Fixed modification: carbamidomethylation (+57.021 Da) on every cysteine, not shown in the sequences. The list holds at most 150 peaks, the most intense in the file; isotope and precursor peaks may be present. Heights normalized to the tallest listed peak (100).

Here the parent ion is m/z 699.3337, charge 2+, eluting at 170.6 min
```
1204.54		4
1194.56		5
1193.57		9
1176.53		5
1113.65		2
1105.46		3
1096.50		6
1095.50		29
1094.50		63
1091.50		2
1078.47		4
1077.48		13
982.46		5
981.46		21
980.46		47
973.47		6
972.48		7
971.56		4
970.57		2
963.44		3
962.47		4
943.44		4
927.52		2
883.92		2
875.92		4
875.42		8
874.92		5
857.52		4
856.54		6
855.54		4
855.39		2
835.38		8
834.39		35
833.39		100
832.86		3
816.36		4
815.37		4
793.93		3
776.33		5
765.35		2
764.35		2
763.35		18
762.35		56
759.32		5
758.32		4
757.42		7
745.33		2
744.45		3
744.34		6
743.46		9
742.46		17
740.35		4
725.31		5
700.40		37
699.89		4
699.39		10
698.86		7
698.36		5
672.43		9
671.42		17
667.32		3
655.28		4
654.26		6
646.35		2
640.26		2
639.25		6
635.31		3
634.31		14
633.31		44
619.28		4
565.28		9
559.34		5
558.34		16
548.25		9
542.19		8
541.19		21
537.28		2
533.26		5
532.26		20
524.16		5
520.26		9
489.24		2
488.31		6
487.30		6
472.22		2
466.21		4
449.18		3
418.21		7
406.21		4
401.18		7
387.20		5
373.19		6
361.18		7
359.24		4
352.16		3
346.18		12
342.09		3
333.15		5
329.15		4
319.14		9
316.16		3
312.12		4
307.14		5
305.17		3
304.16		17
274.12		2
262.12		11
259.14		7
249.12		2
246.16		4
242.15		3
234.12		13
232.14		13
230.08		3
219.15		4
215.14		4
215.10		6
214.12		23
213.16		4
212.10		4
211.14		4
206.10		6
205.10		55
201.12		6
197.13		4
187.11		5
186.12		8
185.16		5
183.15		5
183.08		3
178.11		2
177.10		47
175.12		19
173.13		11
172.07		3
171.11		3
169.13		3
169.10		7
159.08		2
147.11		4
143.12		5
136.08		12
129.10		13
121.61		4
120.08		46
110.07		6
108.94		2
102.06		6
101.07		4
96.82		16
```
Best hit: GFVNFAETWNGR
Certainty: 0.99
Not ruled out: none close
Calculated monoisotopic mass: 1396.6524 Da
Precursor error: +0.3 ppm
Cleavages seen: 10 of 11
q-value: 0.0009
Peptide ends: one end was not made by the enzyme
Matched peaks: immonium E (102.06), immonium F (120.08), int. NG (172.07), y1 (175.12), a2 (177.10), a2 13C (178.11), int. VN-CO (186.12), b2 (205.10), b2 13C (206.10), int. VN (214.12), y2 (232.14), int. NF-CO (234.12), int. NF (262.12), b3 (304.16), b3 13C (305.17), int. NFA (333.15), y3 (346.18), int. FVN (361.18), b4-NH3 (401.18), b4 (418.21), y4 (532.26), y4 13C (533.26), a5 (537.28), b5-NH3 (548.25), b5 (565.28), b6-NH3 (619.28), y5 (633.31), y5 13C (634.31), y5 13C2 (635.31), y6-H2O (744.34), y6-NH3 (745.33), y6 (762.35), y6 13C (763.35), y6 13C2 (764.35), y6 13C3 (765.35), y7-H2O (815.37), y7-NH3 (816.36), y7 (833.39), y7 13C (834.39), y7 13C2 (835.38), y8 (980.46), y8 13C (981.46), y8 13C2 (982.46), y9-NH3 (1077.48), y9-NH3 13C (1078.47), y9 (1094.50), y9 13C (1095.50), y9 13C2 (1096.50), y10-NH3 (1176.53), y10 (1193.57), y10 13C (1194.56)

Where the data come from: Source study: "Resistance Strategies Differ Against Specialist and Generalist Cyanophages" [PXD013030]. Sample conditions: organism: Synechococcus; treatment: cyanophage infection. Protease used: trypsin. Instrument = Q Exactive; fragmentation = HCD.